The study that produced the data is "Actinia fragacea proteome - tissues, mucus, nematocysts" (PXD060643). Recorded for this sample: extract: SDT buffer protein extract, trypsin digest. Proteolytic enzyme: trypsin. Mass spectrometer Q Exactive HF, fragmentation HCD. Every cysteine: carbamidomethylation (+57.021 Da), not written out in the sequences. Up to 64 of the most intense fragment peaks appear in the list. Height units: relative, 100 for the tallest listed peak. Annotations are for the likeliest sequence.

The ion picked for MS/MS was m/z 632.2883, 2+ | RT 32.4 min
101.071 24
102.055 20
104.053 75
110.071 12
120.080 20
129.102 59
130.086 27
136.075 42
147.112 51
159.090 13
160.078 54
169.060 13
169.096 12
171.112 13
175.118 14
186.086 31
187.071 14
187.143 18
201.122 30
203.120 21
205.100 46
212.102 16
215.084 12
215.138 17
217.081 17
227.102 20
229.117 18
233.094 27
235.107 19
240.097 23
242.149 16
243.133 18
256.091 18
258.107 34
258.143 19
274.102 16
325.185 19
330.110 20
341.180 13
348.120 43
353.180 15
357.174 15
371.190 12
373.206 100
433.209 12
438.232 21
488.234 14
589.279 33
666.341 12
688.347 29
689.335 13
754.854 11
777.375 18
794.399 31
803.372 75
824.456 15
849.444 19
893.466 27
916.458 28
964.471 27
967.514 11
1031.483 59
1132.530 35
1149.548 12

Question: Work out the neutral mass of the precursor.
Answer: Evaluating 2 × (m/z − 1.00728) gives 1262.562 Da.

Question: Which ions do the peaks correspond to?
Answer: [(102.055, "imm. E"), (104.053, "imm. M"), (129.102, "y1-H2O+"), (130.086, "y1-NH3+"), (147.112, "y1+"), (201.122, "internal VT"), (205.100, "a2+"), (215.084, "b2-H2O+"), (217.081, "internal TD"), (227.102, "internal PE"), (229.117, "internal DI"), (233.094, "b2+"), (258.143, "y2-H2O+"), (330.110, "b3-H2O+"), (348.120, "b3+"), (373.206, "y3+"), (488.234, "y4+"), (589.279, "y5+"), (688.347, "y6+"), (803.372, "y7+"), (916.458, "y8+"), (1031.483, "y9+"), (1132.530, "y10+")]

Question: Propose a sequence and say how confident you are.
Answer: MTDIDVTDPEK (confidence 99%)

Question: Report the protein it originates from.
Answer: U6 snRNA-associated Sm-like protein LSm2 (LOC116289196, A0A6P8H6B6, Actinia tenebrosa), residues 40 to 50.

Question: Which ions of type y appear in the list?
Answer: y1, y3, y4, y5, y6, y7, y8, y9 and y10.

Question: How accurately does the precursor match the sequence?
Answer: The calculated value is m/z 632.2923, and the resulting error is -6.3 ppm.